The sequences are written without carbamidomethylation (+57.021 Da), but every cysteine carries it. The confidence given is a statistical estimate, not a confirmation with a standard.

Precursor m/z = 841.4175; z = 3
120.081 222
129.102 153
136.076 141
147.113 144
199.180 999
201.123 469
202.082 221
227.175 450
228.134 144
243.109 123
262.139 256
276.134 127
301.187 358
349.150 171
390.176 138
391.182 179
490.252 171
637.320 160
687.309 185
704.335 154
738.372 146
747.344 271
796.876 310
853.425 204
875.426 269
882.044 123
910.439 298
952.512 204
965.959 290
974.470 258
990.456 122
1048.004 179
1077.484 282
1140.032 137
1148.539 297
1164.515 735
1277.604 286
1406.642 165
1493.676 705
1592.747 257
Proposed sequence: LLSNFQNLVSEISSDHTFVEDK [almost certain, 99%]
Modified residues: none
Calculated monoisotopic mass: 2521.2336 Da
Matched intensity: 89%
Bonds covered: 19 of 21
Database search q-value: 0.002
Protein: Coatomer subunit delta (RET2, P43621)
Residues: 32-53
Species: Saccharomyces cerevisiae
Precursor neutral mass: 2521.231 Da
Order not shown by the fragments: S3-N4
Fragment ions:
147.113 y1
262.139 y2
391.182 y3
490.252 y4
637.320 y5
738.372 y6
875.426 y7
990.456 y8
1077.484 y9
1164.515 y10
1277.604 y11
1406.642 y12
1493.676 y13
747.344 y13++
1592.747 y14
796.876 y14++
853.425 y15++
910.439 y16++
974.470 y17++
1048.004 y18++
1148.539 y20++
227.175 b2
129.102 y1-H2O
965.959 y17-NH3++
1140.032 y20-NH3++
199.180 a2
201.123 internal LS
202.082 internal SN
228.134 internal NL
243.109 internal QN
276.134 internal FQ
349.150 internal SNF
390.176 internal NFQ
120.081 immonium F

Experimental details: Source organism: Saccharomyces cerevisiae. The protein sample was treated with trypsin for digestion. Instrument = Orbitrap Fusion Lumos.